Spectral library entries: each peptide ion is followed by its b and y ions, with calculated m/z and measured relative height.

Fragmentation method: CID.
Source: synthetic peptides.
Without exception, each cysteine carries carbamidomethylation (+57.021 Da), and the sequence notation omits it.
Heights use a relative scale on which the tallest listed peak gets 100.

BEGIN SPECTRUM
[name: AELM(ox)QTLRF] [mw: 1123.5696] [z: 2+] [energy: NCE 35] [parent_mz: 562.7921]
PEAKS
166.086[1] = y1 | 201.087[6] = b2 | 314.171[5] = b3 | 322.187[22] = y2 | 406.210[3] = y6(2+)
435.271[10] = y3 | 461.206[8] = b4 | 462.752[57] = y7(2+) | 480.253[100] = b8(2+) | 527.273[2] = y8(2+)
536.319[14] = y4 | 589.265[4] = b5 | 664.378[19] = y5 | 690.313[4] = b6 | 803.397[8] = b7
811.413[16] = y6 | 924.497[10] = y7 | 959.498[4] = b8 | 1053.540[1] = y8
END SPECTRUM

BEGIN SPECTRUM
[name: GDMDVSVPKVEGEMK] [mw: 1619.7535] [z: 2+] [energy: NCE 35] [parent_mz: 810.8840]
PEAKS
278.153[5] = y2 | 304.096[1] = b3 | 407.196[1] = y3 | 410.715[1] = y7(2+) | 419.123[4] = b4
459.242[3] = y8(2+) | 464.217[5] = y4 | 465.223[1] = b9(2+) | 508.776[1] = y9(2+) | 518.192[6] = b5
552.292[4] = y10(2+) | 579.279[1] = b11(2+) | 593.260[4] = y5 | 601.826[14] = y11(2+) | 605.224[5] = b6
659.340[7] = y12(2+) | 672.311[1] = b13(2+) | 692.328[4] = y6 | 704.292[7] = b7 | 724.860[37] = y13(2+)
737.831[1] = b14(2+) | 782.373[2] = y14(2+) | 820.423[2] = y7 | 917.476[100] = y8 | 929.440[1] = b9
1016.544[15] = y9 | 1028.508[4] = b10 | 1103.577[44] = y10 | 1157.551[5] = b11 | 1202.645[5] = y11
1214.572[1] = b12 | 1317.672[2] = y12 | 1343.615[11] = b13 | 1448.712[1] = y13 | 1474.655[4] = b14
END SPECTRUM

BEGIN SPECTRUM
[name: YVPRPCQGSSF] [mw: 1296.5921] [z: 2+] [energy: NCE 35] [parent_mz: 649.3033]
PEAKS
253.118[3] = y2 | 263.139[6] = b2 | 340.150[1] = y3 | 360.192[1] = b3 | 387.192[1] = b6(2+)
397.172[1] = y4 | 451.221[1] = b7(2+) | 469.711[1] = y8(2+) | 479.732[1] = b8(2+) | 516.293[8] = b4
518.237[100] = y9(2+) | 523.248[2] = b9(2+) | 525.230[1] = y5 | 566.764[11] = b10(2+) | 567.772[3] = y10(2+)
613.346[1] = b5 | 685.261[1] = y6 | 773.376[1] = b6 | 782.314[10] = y7 | 901.435[3] = b7
938.415[1] = y8 | 958.456[1] = b8 | 1035.468[33] = y9 | 1045.488[6] = b9 | 1132.520[1] = b10
1134.536[1] = y10
END SPECTRUM

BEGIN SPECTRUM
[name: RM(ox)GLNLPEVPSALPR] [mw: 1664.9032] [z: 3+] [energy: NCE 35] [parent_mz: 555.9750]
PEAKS
175.119[1] = y1 | 181.086[1] = b3(2+) | 193.132[1] = y3(2+) | 272.166[4] = y5(2+) | 272.172[4] = y2
304.144[1] = b2 | 320.692[43] = y6(2+) | 351.192[5] = b6(2+) | 361.165[1] = b3 | 370.227[8] = y7(2+)
385.256[3] = y3 | 399.718[3] = b7(2+) | 434.748[1] = y8(2+) | 456.293[4] = y4 | 464.239[10] = b8(2+)
474.249[3] = b4 | 483.274[26] = y9(2+) | 513.774[100] = b9(2+) | 543.325[14] = y5 | 562.300[2] = b10(2+)
588.292[4] = b5 | 596.838[1] = y11(2+) | 605.816[3] = b11(2+) | 640.378[62] = y6 | 641.335[21] = b12(2+)
653.380[1] = y12(2+) | 697.877[9] = b13(2+) | 701.376[16] = b6 | 739.446[6] = y7 | 746.403[2] = b14(2+)
755.408[1] = y14(2+) | 798.429[1] = b7 | 868.489[2] = y8 | 927.472[6] = b8 | 965.541[5] = y9
1026.540[16] = b9
END SPECTRUM

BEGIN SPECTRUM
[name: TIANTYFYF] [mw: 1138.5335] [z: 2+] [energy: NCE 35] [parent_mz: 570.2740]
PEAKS
166.086[16] = y1 | 215.139[2] = b2 | 286.176[19] = b3 | 329.150[61] = y2 | 400.219[14] = b4
476.218[33] = y3 | 501.267[39] = b5 | 639.281[51] = y4 | 664.330[30] = b6 | 740.329[42] = y5
811.398[45] = b7 | 854.372[21] = y6 | 925.409[5] = y7 | 974.462[100] = b8 | 1038.493[1] = y8
END SPECTRUM

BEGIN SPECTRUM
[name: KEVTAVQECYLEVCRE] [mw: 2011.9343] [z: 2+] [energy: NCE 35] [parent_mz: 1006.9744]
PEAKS
304.162[4] = y2 | 357.213[6] = b3 | 443.237[2] = b8(2+) | 458.261[3] = b4 | 464.192[17] = y3
523.253[3] = b9(2+) | 529.298[15] = b5 | 563.261[25] = y4 | 628.366[23] = b6 | 629.266[7] = y9(2+)
661.326[3] = b11(2+) | 692.303[32] = y5 | 693.295[8] = y10(2+) | 756.425[11] = b7 | 775.382[4] = b13(2+)
805.387[26] = y6 | 855.397[6] = b14(2+) | 878.406[12] = y14(2+) | 885.468[17] = b8 | 933.448[100] = b15(2+)
942.927[70] = y15(2+) | 968.451[25] = y7 | 1045.498[6] = b9 | 1128.481[46] = y8 | 1208.562[7] = b10
1257.524[51] = y9 | 1321.646[16] = b11 | 1385.582[82] = y10 | 1450.688[17] = b12 | 1484.651[38] = y11
1549.757[14] = b13 | 1555.688[23] = y12 | 1656.736[22] = y13 | 1709.787[2] = b14 | 1755.804[11] = y14
1884.847[5] = y15
END SPECTRUM

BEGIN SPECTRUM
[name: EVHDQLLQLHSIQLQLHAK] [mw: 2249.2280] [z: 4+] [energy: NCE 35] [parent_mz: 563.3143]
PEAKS
178.108[1] = y3(2+) | 199.455[1] = y5(3+) | 218.150[6] = y2 | 229.118[2] = b2 | 234.650[3] = y4(2+)
237.150[1] = y6(3+) | 241.106[1] = b4(2+) | 298.679[3] = y5(2+) | 305.135[1] = b5(2+) | 355.209[29] = y3
355.221[29] = y6(2+) | 361.677[5] = b6(2+) | 366.177[4] = b3 | 392.228[7] = y10(3+) | 405.216[2] = b10(3+)
418.219[7] = b7(2+) | 419.251[5] = y7(2+) | 429.923[8] = y11(3+) | 434.226[2] = b11(3+) | 468.293[62] = y4
471.921[6] = b12(3+) | 472.609[9] = y12(3+) | 475.793[5] = y8(2+) | 481.204[3] = b4 | 482.248[5] = b8(2+)
510.303[22] = y13(3+) | 514.607[8] = b13(3+) | 519.309[15] = y9(2+) | 547.998[3] = y14(3+) | 552.302[7] = b14(3+)
587.838[25] = y10(2+) | 594.988[2] = b15(3+) | 596.352[48] = y5 | 607.320[6] = b10(2+) | 609.263[6] = b5
632.683[4] = b16(3+) | 644.380[47] = y11(2+) | 650.836[5] = b11(2+) | 678.369[14] = b17(3+) | 702.048[32] = b18(3+)
707.378[34] = b12(2+) | 707.736[34] = y18(3+) | 708.410[100] = y12(2+) | 709.436[69] = y6 | 722.347[18] = b6
764.952[38] = y13(2+) | 771.407[52] = b13(2+) | 821.494[11] = y14(2+) | 827.949[9] = b14(2+) | 835.431[4] = b7
837.494[6] = y7 | 885.523[1] = y15(2+) | 891.979[3] = b15(2+) | 948.521[2] = b16(2+) | 950.578[3] = y8
963.489[3] = b8 | 1011.566[1] = y17(2+) | 1037.610[3] = y9 | 1076.573[1] = b9 | 1174.669[1] = y10
1213.632[1] = b10 | 1287.753[1] = y11 | 1413.749[1] = b12 | 1415.812[1] = y12
END SPECTRUM

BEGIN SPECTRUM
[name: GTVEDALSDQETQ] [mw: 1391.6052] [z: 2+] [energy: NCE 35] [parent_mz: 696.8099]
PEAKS
248.124[8] = y2 | 258.145[3] = b3 | 377.167[6] = y3 | 387.187[10] = b4 | 502.214[8] = b5
505.225[12] = y4 | 573.251[32] = b6 | 620.252[36] = y5 | 686.336[88] = b7 | 707.284[100] = y6
773.368[30] = b8 | 820.368[50] = y7 | 888.395[13] = b9 | 891.405[13] = y8 | 1006.432[21] = y9
1016.453[11] = b10 | 1135.475[8] = y10 | 1145.496[17] = b11 | 1234.543[1] = y11 | 1246.543[31] = b12
END SPECTRUM

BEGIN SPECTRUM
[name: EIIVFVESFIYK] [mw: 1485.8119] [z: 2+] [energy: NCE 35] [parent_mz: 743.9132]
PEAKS
243.134[8] = b2 | 310.176[13] = y2 | 356.218[13] = b3 | 423.260[9] = y3 | 443.239[1] = y7(2+)
455.286[12] = b4 | 516.774[2] = y8(2+) | 566.308[3] = y9(2+) | 570.329[22] = y4 | 602.355[13] = b5
622.850[7] = y10(2+) | 657.361[26] = y5 | 679.392[1] = y11(2+) | 701.423[16] = b6 | 786.403[45] = y6
830.466[13] = b7 | 885.472[46] = y7 | 917.498[14] = b8 | 1032.540[100] = y8 | 1064.566[4] = b9
1131.609[37] = y9 | 1177.650[12] = b10 | 1244.693[22] = y10 | 1340.714[4] = b11 | 1357.777[1] = y11
END SPECTRUM

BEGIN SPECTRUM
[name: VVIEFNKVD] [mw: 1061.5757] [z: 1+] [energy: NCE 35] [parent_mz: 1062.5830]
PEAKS
312.228[1] = b3 | 361.208[2] = y3 | 441.271[3] = b4 | 475.251[6] = y4 | 588.339[8] = b5
622.320[5] = y5 | 702.382[11] = b6 | 751.362[6] = y6 | 830.477[18] = b7 | 864.446[6] = y7
929.545[100] = b8 | 963.515[1] = y8
END SPECTRUM

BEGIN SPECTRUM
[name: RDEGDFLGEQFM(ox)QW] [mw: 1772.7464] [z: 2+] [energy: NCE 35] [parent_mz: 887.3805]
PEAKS
272.135[1] = b2 | 333.156[10] = y2 | 401.178[4] = b3 | 417.193[2] = b7(2+) | 458.199[2] = b4
480.191[15] = y3 | 510.225[1] = b9(2+) | 573.226[23] = b5 | 574.254[8] = b10(2+) | 627.260[19] = y4
647.789[3] = b11(2+) | 720.295[39] = b6 | 721.306[33] = b12(2+) | 755.318[26] = y5 | 785.336[89] = b13(2+)
833.379[100] = b7 | 890.400[2] = b8 | 941.382[46] = y7 | 1019.443[59] = b9 | 1054.466[19] = y8
1147.501[40] = b10 | 1201.535[14] = y9 | 1294.570[29] = b11 | 1316.562[2] = y10 | 1373.583[4] = y11
1441.605[28] = b12 | 1502.626[1] = y12 | 1569.664[2] = b13 | 1617.653[1] = y13
END SPECTRUM

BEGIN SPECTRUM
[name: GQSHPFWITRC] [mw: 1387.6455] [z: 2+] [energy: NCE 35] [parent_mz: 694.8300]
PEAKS
254.119[1] = b5(2+) | 273.119[1] = b3 | 335.150[3] = y2 | 368.184[1] = y5(2+) | 410.178[21] = b4
436.197[10] = y3 | 441.718[1] = y6(2+) | 477.235[1] = b8(2+) | 490.245[4] = y7(2+) | 507.231[2] = b5
549.281[19] = y4 | 558.774[10] = y8(2+) | 602.290[17] = y9(2+) | 605.809[21] = b10(2+) | 654.299[7] = b6
735.361[10] = y5 | 840.379[7] = b7 | 882.429[7] = y6 | 953.463[8] = b8 | 979.482[100] = y7
1054.510[2] = b9 | 1116.541[4] = y8 | 1203.573[5] = y9 | 1210.612[1] = b10
END SPECTRUM

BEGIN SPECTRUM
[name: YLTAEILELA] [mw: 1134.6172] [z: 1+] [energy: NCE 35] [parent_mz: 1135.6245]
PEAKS
445.266[1] = y4 | 558.350[1] = y5 | 578.282[3] = b5 | 687.392[1] = y6 | 691.366[10] = b6
804.450[14] = b7 | 859.477[1] = y8 | 933.493[61] = b8 | 1046.577[100] = b9
END SPECTRUM

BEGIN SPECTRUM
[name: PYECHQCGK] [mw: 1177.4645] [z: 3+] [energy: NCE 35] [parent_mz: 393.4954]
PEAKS
147.113[12] = y1 | 204.134[3] = y2 | 261.123[14] = b2 | 315.145[100] = y5(2+) | 344.131[15] = b5(2+)
364.165[13] = y3 | 390.166[1] = b3 | 408.161[4] = b6(2+) | 459.681[32] = y7(2+) | 492.223[22] = y4
516.687[7] = b8(2+) | 541.213[50] = y8(2+) | 550.197[2] = b4 | 629.282[5] = y5 | 789.313[2] = y6
END SPECTRUM